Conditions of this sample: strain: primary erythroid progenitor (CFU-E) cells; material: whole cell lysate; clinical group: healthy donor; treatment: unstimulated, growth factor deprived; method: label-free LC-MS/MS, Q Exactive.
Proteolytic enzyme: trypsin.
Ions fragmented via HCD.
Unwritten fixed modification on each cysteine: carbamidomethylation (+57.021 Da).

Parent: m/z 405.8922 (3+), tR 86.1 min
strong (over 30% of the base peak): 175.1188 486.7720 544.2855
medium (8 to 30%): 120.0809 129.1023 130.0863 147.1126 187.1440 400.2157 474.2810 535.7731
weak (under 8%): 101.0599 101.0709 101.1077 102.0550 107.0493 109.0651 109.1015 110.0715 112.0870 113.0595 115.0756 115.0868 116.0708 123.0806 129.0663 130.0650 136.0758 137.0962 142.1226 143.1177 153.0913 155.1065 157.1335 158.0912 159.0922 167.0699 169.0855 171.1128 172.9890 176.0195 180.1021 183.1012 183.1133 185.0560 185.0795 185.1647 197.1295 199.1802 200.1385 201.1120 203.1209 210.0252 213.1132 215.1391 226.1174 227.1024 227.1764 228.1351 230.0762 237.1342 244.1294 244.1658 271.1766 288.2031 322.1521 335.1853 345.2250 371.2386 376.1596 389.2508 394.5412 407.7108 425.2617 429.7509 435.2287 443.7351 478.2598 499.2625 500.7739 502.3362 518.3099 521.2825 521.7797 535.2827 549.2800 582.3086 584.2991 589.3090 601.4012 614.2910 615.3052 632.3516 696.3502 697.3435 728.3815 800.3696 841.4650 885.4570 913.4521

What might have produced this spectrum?
KN(+0.98)NLRDWLR (very strong, 99%)

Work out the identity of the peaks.
y(8)(2+)	544.29
y(7)(2+)	486.77
y(1)	175.12
precursor-17(3+)	400.22
y(3)	474.28
y(8)-17(2+)	535.77
y(2)	288.20
y(4)	589.31
y(1)-17	158.09
internal N(+0.98)N	230.08
y(6)(2+)	429.75
b(8)(2+)	521.28
internal N(+0.98)NLR	499.26
imm. R-17	112.09
internal NL	228.14
y(7)-17(2+)	478.26
b(2)-18	226.12
y(8)-18(2+)	535.28
internal NL-28	200.14
y(5)-17	728.38
b(2)-17	227.10
imm. W	159.09
y(6)-17	841.47
y(2)-17	271.18
b(2)	244.13
a(1)	101.11

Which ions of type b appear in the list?
b2 and b8.

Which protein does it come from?
Large ribosomal subunit protein eL22 (RPL22, P35268), residues 93 to 101 (shared; other genes: 1).

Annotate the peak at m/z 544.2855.
The peak at m/z 544.2855 comes from y(8)(2+), that is, the last 8 residues (NNLRDWLR), charge 2+.

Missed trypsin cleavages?
2, C-terminal to K1 and R5.